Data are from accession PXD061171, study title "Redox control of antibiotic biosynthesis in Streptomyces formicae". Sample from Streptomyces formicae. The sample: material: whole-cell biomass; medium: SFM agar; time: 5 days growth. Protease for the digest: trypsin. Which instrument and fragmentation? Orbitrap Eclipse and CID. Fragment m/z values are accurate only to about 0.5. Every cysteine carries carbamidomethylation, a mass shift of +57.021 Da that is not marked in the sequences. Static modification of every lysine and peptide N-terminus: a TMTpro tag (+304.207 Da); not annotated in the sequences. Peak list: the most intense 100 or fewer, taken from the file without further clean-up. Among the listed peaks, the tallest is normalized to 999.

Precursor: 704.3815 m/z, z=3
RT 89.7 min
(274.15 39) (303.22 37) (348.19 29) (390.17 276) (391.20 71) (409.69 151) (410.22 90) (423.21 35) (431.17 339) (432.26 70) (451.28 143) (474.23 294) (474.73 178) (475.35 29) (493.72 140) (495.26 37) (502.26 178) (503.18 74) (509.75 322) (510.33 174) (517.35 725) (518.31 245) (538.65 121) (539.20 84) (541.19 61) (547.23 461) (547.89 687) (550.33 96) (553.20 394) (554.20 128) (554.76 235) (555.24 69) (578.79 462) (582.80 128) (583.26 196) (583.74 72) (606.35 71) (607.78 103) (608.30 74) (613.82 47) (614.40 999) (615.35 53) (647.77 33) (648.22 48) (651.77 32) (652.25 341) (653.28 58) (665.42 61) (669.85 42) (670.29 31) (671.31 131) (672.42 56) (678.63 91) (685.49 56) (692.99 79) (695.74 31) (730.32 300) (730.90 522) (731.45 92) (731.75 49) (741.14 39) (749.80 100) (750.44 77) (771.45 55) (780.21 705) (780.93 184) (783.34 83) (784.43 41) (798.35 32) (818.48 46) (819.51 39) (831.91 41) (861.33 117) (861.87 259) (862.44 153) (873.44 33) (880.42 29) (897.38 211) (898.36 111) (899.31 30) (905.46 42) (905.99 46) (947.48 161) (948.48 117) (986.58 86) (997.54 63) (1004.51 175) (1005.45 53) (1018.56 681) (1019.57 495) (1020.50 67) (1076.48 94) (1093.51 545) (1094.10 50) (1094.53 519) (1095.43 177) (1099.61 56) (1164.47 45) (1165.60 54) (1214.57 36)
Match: LVPGFEAPVNMVYSQR, high
Modified residues: only the fixed ones | Calculated monoisotopic mass: 2110.1206 Da | Precursor error: +1.0 ppm | Intensity explained: 52% | Bonds covered: 12 of 15 | Organism: Streptomyces formicae
Assignments:
303.22,y2+
390.17,y3+
391.20,y3+ iso1
517.35,b2+
518.31,b2+ iso1
547.23,y9++
553.20,y4+
554.20,y4+ iso1
583.26,y10++
607.78,b9++
614.40,b3+
615.35,b3+ iso1
652.25,y5+
653.28,y5+ iso1
671.31,b4+
672.42,b4+ iso1
730.90,b11++
749.80,y13++
780.21,b12++
783.34,y6+
784.43,y6+ iso1
818.48,b5+
861.87,b13++
897.38,y7+
898.36,y7+ iso1
947.48,b6+
948.48,b6+ iso1
1018.56,b7+
1019.57,b7+ iso1
1076.48,y9-NH3+
1093.51,y9+
1164.47,y10+